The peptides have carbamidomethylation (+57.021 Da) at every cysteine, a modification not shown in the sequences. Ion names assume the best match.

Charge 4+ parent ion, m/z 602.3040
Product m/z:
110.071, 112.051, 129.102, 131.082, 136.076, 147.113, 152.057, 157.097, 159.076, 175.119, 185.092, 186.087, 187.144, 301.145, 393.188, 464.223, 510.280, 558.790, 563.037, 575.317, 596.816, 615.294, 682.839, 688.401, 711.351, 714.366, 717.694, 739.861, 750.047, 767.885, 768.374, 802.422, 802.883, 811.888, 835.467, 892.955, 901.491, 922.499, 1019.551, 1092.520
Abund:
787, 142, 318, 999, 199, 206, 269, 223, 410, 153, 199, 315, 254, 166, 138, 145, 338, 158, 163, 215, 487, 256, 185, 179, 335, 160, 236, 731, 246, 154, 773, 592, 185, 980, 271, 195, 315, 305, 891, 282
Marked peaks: 147.113 y1 +K, 575.317 y5, 688.401 y6 +L, 835.467 y7 +F, 922.499 y8 +S, 1019.551 y9 +P, 510.280 y9++, 767.885 y13++, 892.955 y15++ +HL, 717.694 y19+++, 750.047 y20+++ +P, 159.076 b2 +SA, 129.102 y1-H2O, 131.082 a2, 157.097 PS-CO internal, 185.092 PS internal, 393.188 PSAH internal, 464.223 PSAHA internal, 110.071 Imm-H, 136.076 Imm-Y
Plausible peptides: {"SAPSAHAHLYSQHPSFLTQQAK": "probable, 90%"}
Monoisotopic mass: 2405.1876 Da; Share of listed intensity explained: 49%; Cleavages seen: 10 of 21; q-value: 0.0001; Species: Mus musculus; Neutral mass: 2405.187 Da

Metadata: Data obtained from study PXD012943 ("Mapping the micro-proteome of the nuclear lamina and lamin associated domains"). The sample originates from Mus musculus. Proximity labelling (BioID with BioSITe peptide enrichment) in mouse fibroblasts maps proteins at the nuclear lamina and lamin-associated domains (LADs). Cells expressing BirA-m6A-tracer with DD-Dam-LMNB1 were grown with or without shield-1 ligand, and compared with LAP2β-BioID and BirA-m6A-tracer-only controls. Nuclei isolated, lysed in urea, trypsin digested, biotinylated peptides enriched with anti-biotin antibody (BioSITe), C18 desalted; nanoLC-MS/MS on Orbitrap Fusion Lumos, 95 min gradient, HCD. Peptides were produced with trypsin as the protease. Fragmentation type: HCD.